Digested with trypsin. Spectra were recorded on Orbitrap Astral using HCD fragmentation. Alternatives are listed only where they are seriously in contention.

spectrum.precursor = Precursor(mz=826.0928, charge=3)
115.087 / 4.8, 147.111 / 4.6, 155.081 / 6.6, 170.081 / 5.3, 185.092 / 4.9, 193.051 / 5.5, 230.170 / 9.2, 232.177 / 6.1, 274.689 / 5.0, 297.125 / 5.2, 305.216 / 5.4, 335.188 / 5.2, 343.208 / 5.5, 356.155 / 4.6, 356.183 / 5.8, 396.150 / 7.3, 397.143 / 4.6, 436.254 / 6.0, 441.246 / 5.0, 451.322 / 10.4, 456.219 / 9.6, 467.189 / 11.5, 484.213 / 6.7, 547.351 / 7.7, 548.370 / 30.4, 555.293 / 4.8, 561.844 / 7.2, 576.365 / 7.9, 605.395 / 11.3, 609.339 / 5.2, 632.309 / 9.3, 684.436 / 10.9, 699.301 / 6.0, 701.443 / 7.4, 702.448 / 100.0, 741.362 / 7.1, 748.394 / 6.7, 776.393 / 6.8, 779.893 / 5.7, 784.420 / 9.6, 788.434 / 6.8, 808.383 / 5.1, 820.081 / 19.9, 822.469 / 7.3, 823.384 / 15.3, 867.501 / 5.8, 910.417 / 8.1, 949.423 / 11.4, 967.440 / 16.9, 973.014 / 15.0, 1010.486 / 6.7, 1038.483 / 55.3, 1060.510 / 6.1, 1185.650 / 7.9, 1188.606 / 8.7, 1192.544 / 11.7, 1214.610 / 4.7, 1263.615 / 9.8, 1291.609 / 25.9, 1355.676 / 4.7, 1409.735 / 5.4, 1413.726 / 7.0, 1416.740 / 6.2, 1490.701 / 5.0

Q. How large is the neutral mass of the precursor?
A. Evaluating 3 × (m/z − 1.00728) gives 2475.257 Da.

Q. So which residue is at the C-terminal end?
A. The residue is lysine (K).

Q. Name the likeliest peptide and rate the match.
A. (+304.21)-MEEESGAPGVPSGNGAPGPK(+304.21) - 99%

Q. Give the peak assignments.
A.
mz,ion
155.081,PG internal
185.092,PS internal
274.689,y2++
305.216,whole tag
343.208,y4-NH3++
356.155,PSGN internal
436.254,b1
451.322,y1
484.213,PSGNGA internal
548.370,y2
605.395,y3
684.436,y4-H2O
702.448,y4
820.081,precursor-H2O+++
823.384,b4
910.417,b5
949.423,b6-H2O
967.440,b6
1010.486,a7
1038.483,b7
1185.650,y10
1192.544,b9
1263.615,a10
1291.609,b10

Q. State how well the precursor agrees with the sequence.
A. m/z calculated: 826.0926. Resulting error: +0.2 ppm.

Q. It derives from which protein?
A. Heterogeneous nuclear ribonucleoprotein M (HNRNPM, P52272), residues 18 to 37.

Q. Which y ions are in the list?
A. y1, y2, y3, y4 and y10.

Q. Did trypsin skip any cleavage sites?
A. No, none.